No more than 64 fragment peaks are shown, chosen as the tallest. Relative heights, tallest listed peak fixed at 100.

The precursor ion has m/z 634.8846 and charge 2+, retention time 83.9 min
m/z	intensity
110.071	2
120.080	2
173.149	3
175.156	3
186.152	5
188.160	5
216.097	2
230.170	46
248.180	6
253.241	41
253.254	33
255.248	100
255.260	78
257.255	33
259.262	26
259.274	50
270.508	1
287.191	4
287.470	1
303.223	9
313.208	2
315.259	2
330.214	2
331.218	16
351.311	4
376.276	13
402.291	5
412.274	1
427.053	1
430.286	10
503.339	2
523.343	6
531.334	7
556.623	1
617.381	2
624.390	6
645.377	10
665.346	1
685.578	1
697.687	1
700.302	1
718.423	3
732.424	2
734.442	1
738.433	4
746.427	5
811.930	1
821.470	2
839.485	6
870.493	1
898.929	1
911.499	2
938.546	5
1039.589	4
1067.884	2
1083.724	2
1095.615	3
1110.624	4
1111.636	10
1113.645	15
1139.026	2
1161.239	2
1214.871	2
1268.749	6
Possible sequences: {"(tmt)-TVTNTFK(tmt)": "99%"}
Mods: a TMT 6/10/11-plex tag on the N-terminus and a TMT 6/10/11-plex tag on K7
Mass error: +0.4 ppm
Bond coverage: 6 of 6
Observed mass: 1267.755 Da
Stretches of unproven order: none
Peak assignments:
| m/z | ion |
|---|---|
| 376.276 | y1 |
| 523.343 | y2 |
| 624.390 | y3 |
| 738.433 | y4 |
| 839.485 | y5 |
| 938.546 | y6 |
| 331.218 | b1 |
| 430.286 | b2 |
| 531.334 | b3 |
| 645.377 | b4 |
| 746.427 | b5 |
| 821.470 | y5-H2O |
| 412.274 | b2-H2O |
| 303.223 | a1 |
| 402.291 | a2 |
| 503.339 | a3 |
| 617.381 | a4 |
| 120.080 | imm(F) |
| 230.170 | tag ion |

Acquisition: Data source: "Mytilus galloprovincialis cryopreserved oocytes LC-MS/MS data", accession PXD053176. Source species: Mytilus galloprovincialis. Experimental condition: material: oocytes; multiplexed conditions: seawater control, DMSO 1.5 M, ethylene glycol 1.5 M, each cryoprotectant with flash freezing or monitored slow freezing; fraction: 6. The digest was prepared with trypsin. Spectrometer: LTQ Orbitrap Elite.